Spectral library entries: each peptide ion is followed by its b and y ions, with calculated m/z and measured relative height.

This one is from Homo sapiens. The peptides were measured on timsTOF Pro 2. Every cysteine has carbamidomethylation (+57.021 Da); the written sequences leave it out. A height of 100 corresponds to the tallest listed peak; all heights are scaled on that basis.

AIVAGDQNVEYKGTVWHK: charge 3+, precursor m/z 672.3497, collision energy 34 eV
- 284.17 100.0 = y2
- 284.20 100.0 = b3
- 680.85 96.1 = y11++
- 744.88 94.1 = y12++
- 569.32 90.2 = y4
- 866.44 86.3 = b16++
- 470.25 84.3 = y3
- 802.40 80.4 = y13++
- 727.39 76.5 = y6
- 1147.59 70.6 = y9
- 866.43 56.9 = y15++
- 1018.55 56.9 = y8
- 830.91 54.9 = y14++
- 1488.76 47.1 = y12
- 915.96 25.5 = y16++
- 1360.70 23.5 = y11
- 1246.66 19.6 = y10

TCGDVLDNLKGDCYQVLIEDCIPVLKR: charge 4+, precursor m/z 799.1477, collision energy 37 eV
- 612.42 100.0 = y5
- 1160.11 70.8 = y19++
- 565.31 69.9 = y9++
- 646.29 69.1 = b6
- 885.53 60.2 = y7
- 919.91 60.2 = b16++
- 262.09 56.1 = b2
- 621.85 52.8 = y10++
- 416.30 52.1 = y3
- 533.20 52.1 = b5
- 1103.57 51.2 = y18++
- 1242.69 46.3 = y10
- 678.39 43.1 = y11++
- 725.50 43.1 = y6
- 1000.56 42.3 = y8
- 443.27 41.5 = y7++
- 1217.14 38.2 = y20++
- 1235.04 37.4 = b21++
- 953.50 35.0 = y15++
- 434.13 34.2 = b4
- 644.80 30.1 = b12++
- 1129.60 29.3 = y9
- 1116.54 28.5 = b10
- 306.71 25.2 = y5++
- 303.21 24.4 = y2
- 515.37 22.8 = y4
- 806.34 22.8 = b14++
- 1582.90 21.1 = y13
- 500.78 20.3 = y8++
- 724.81 20.3 = b13++
- 761.31 19.5 = b7
- 319.11 18.7 = b3
- 1097.51 17.9 = b19++
- 870.37 12.2 = b15++
- 1355.77 9.8 = y11
- 988.44 8.9 = b9
- 1039.52 8.9 = y17++
- 1274.65 8.1 = y21++
- 1331.19 8.1 = y22++
- 1454.84 8.1 = y12

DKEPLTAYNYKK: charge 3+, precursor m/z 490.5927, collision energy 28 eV
- 438.27 100.0 = y3
- 684.36 72.9 = b6
- 715.38 54.3 = y5
- 755.39 41.4 = b7
- 373.17 32.9 = b3
- 552.31 31.4 = y4
- 583.31 30.0 = b5
- 470.22 17.1 = b4

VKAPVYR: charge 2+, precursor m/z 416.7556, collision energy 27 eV
- 534.30 100.0 = y4
- 605.34 88.9 = y5
- 338.18 32.2 = y2
- 733.44 13.7 = y6
- 228.17 12.5 = b2
- 437.25 11.1 = y3
- 299.21 8.5 = b3

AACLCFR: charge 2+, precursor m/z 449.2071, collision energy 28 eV
- 755.33 100.0 = y5
- 482.22 91.6 = y3
- 595.30 85.3 = y4
- 322.19 44.8 = y2
- 826.37 33.6 = y6

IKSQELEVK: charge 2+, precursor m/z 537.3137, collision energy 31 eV
- 832.44 100.0 = y7
- 745.41 92.5 = y6
- 375.22 88.8 = y3
- 488.31 71.0 = y4
- 828.45 40.2 = b7
- 699.40 36.5 = b6
- 960.54 34.6 = y8
- 329.22 26.2 = b3
- 927.51 23.4 = b8
- 246.18 22.4 = y2
- 617.35 20.6 = y5
- 242.19 10.3 = b2
- 586.32 9.3 = b5

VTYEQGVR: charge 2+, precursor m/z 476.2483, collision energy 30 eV
- 459.27 100.0 = y4
- 678.31 94.4 = b6
- 588.31 93.0 = y5
- 331.21 62.0 = y3
- 751.37 49.3 = y6
- 852.42 21.1 = y7

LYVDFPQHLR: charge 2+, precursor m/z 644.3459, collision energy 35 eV
- 650.37 100.0 = y5
- 1011.54 50.0 = y8
- 491.25 43.7 = b4
- 425.26 39.4 = y3
- 277.15 33.8 = b2
- 797.44 28.2 = y6
- 912.47 26.8 = y7
- 638.32 17.6 = b5
- 553.32 15.5 = y4
- 1174.60 7.7 = y9
- 288.20 7.0 = y2

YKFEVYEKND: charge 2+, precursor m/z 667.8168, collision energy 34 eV
- 292.17 100.0 = b2
- 1087.55 91.2 = b8
- 668.29 75.8 = y5
- 830.41 61.5 = b6
- 439.23 52.7 = b3
- 505.23 49.4 = y4
- 767.36 39.6 = y6
- 376.18 31.9 = y3
- 959.45 29.7 = b7
- 1043.47 29.7 = y8
- 667.34 23.1 = b5
- 896.40 23.1 = y7

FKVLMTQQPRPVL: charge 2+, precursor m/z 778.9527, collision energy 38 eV
- 581.38 100.0 = y5
- 1182.67 94.2 = y10
- 375.24 88.5 = b3
- 488.32 76.0 = b4
- 1281.73 71.1 = y11
- 720.41 69.2 = b6
- 1069.58 67.3 = y9
- 276.17 66.4 = b2
- 619.36 44.2 = b5
- 709.44 41.4 = y6
- 837.49 36.5 = y7
- 976.53 30.8 = b8
- 848.47 28.9 = b7
- 328.22 26.0 = y3
- 484.32 24.0 = y4
- 938.54 20.2 = y8

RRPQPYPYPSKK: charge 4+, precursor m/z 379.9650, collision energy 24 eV
- 399.72 100.0 = b6++
- 459.29 96.8 = y4
- 269.66 95.8 = b4++
- 318.19 84.0 = b5++
- 635.37 59.6 = b5
- 448.25 47.9 = b7++
- 362.24 26.6 = y3
- 410.26 24.5 = b3
- 622.36 10.6 = y5

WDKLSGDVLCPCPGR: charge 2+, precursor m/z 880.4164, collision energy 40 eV
- 586.28 100.0 = y5
- 1217.54 50.2 = y11
- 543.29 47.7 = b4
- 859.39 30.1 = y7
- 630.32 22.8 = b5
- 1330.62 22.8 = y12
- 329.19 20.7 = y3
- 430.21 20.7 = b3
- 958.46 14.5 = y8
- 746.31 14.0 = y6
- 1014.53 14.0 = b9
- 1130.51 14.0 = y10
- 802.37 13.5 = b7
- 1431.64 11.9 = b12
- 1073.49 10.9 = y9
- 901.44 10.4 = b8
- 302.11 5.7 = b2
- 687.35 5.7 = b6
- 489.22 5.2 = y4
- 1174.56 5.2 = b10

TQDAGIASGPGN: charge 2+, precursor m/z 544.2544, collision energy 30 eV
- 344.16 100.0 = y4
- 431.19 81.9 = y5
- 287.14 56.7 = y3
- 473.20 40.9 = b5
- 502.23 19.7 = y6
- 743.37 18.1 = y9
- 345.14 9.4 = b3

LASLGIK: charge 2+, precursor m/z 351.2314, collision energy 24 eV
- 517.33 100.0 = y5
- 317.22 63.8 = y3
- 430.30 63.8 = y4
- 260.20 53.5 = y2
- 588.37 20.7 = y6